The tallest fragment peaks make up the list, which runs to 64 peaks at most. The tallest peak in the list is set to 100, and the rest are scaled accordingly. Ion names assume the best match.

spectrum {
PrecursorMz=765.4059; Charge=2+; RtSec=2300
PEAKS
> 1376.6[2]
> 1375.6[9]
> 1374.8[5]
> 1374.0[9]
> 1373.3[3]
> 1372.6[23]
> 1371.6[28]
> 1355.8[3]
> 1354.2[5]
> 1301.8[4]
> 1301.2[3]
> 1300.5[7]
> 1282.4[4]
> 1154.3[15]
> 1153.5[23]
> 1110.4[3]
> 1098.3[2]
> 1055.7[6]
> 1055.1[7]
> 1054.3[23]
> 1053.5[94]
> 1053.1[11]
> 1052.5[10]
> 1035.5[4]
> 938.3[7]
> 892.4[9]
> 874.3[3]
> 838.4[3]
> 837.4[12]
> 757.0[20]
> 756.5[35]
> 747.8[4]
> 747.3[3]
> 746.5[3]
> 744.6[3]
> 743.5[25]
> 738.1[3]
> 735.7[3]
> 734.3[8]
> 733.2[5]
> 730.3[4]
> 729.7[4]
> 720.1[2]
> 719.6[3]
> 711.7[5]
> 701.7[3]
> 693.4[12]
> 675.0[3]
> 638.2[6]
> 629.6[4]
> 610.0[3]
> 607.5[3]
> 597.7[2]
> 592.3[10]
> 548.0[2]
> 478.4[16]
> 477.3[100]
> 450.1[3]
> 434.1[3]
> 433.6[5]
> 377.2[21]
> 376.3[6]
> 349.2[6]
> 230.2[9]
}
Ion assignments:
477.3 → y2
1053.5 → b7
756.5 → parent-H2O++
1153.5 → y8
377.2 → b1
1154.3 → y8 13C
837.4 → b5
693.4 → y4
592.3 → y3
1052.5 → y7
892.4 → y6
349.2 → a1
376.3 → y1
638.2 → b3
838.4 → b5 13C
746.5 → y5-H2O
ID: [TMT6plex]-FTC[Carbamidomethyl]QATDTK[TMT6plex] (very strong)
Modifications: a TMT 6/10/11-plex tag on the N-terminus, carbamidomethylation on C3 and a TMT 6/10/11-plex tag on K9
Molecular formula: C60[13C]8H110N14[15N]2O21S
Monoisotopic mass: 1528.7961 Da
Precursor error: +0.7 ppm
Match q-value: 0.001
Protein match: glutamate--tRNA ligase (gltX, B1X3G5)
Protein positions: 437-445

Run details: The biological source of the sample is Paulinella chromatophora. Recorded for this sample: material: cells; channels: 10 differential centrifugation fractions plus whole cell lysate. Proteins were digested with trypsin. Data were collected with CID fragmentation on Orbitrap Fusion Lumos. Fragment tolerance: 0.5 m/z.